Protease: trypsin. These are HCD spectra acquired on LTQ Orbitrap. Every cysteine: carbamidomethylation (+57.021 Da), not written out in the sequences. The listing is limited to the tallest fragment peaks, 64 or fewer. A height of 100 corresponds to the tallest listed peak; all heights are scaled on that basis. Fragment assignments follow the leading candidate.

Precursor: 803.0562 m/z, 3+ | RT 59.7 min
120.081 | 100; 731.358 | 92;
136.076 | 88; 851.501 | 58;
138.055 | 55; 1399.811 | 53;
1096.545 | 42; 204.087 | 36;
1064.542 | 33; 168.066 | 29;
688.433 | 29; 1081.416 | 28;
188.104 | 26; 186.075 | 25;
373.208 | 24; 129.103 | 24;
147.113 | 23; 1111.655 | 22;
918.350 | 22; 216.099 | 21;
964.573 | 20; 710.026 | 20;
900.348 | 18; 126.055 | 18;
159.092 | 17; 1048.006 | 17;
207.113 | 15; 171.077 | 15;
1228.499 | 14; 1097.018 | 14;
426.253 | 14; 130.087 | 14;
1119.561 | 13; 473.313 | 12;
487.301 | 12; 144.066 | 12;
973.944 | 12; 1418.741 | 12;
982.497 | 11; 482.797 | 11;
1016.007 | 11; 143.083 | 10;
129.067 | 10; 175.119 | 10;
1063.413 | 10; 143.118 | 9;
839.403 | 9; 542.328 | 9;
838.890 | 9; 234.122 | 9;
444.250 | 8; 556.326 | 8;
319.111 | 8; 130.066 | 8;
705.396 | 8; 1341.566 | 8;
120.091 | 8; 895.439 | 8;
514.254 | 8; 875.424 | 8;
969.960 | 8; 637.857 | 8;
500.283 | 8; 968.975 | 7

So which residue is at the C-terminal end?
That is lysine (K).

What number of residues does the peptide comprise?
The peptide has 21 residues.

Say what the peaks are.
147.113 -> y1 +K; 473.313 -> y4 +LNV; 688.433 -> y6 +SK; 851.501 -> y7 +Y; 426.253 -> y7(2+); 964.573 -> y8 +L; 482.797 -> y8(2+); 1111.655 -> y9 +F; 556.326 -> y9(2+); 637.857 -> y10(2+) +Y; 1418.741 -> y12 +GS; 875.424 -> y15(2+) +DTD; 1048.006 -> y18(2+) +PTM[Oxidation]; 1096.545 -> y19(2+) +P; 731.358 -> y19(3+); 216.099 -> b2 +NT; 129.103 -> y1-H2O; 130.087 -> y1-NH3; 1016.007 -> y18-CH4SO(2+); 1064.542 -> y19-CH4SO(2+); 188.104 -> a2; 120.081 -> imm F; 136.076 -> imm Y

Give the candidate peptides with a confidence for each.
NTPPTM[Oxidation]DTDGSYFLYSKLNVK [99%]